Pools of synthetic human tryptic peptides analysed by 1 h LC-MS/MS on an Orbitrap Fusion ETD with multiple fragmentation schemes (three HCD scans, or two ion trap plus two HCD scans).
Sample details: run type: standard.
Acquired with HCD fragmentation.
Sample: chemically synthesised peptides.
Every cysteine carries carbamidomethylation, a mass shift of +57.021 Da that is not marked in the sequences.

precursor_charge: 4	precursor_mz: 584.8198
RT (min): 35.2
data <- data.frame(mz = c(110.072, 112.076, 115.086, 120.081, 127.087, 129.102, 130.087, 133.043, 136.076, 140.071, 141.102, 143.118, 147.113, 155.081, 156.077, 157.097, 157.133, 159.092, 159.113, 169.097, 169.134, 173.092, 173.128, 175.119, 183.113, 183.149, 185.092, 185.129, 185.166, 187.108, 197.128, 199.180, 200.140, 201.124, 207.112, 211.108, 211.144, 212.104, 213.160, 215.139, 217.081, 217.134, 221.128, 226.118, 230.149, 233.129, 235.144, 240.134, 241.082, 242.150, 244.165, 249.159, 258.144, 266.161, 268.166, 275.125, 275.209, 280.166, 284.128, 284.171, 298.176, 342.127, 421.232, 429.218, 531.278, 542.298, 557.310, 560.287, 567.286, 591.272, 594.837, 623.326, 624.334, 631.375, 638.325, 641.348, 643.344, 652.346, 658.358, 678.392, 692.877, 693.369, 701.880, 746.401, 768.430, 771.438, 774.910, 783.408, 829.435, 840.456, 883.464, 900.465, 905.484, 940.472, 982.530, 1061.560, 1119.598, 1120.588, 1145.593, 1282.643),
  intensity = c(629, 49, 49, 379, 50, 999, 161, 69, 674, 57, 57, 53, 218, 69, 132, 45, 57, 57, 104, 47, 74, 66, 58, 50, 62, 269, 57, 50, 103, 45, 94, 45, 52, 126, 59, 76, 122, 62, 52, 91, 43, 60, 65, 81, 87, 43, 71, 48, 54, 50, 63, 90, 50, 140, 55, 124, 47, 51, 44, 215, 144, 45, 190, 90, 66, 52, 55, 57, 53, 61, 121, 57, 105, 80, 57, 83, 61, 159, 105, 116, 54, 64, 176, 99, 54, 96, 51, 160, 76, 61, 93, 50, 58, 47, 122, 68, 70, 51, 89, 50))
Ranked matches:
1. TKPLSMLYVDNGRVLLDHHK - 99%
Mass error: +1.3 ppm
Cleavages seen: 10 of 19
Measured neutral mass: 2335.250 Da
Order taken from the database: T1-K2, P3-S5, N11-D17
Ion assignments: 147.113: y1 +K; 284.171: y2 +H; 421.232: y3 +H; 594.837: y10++; 652.346: y11++ +D; 701.880: y12++ +V; 783.408: y13++ +Y; 905.484: y15++ +ML; 230.149: b2 +TK; 658.358: b6; 771.438: b7 +L; 129.102: y1-H2O; 130.087: y1-NH3; 266.161: y2-H2O; 643.344: y11-H2O++; 692.877: y12-H2O++; 693.369: y12-NH3++; 774.910: y13-NH3++; 940.472: y16-NH3++; 280.166: internal-PLS-H2O; 298.176: internal-PLS; 429.218: internal-PLSM; 542.298: internal-PLSML; 110.072: immonium H; 136.076: immonium Y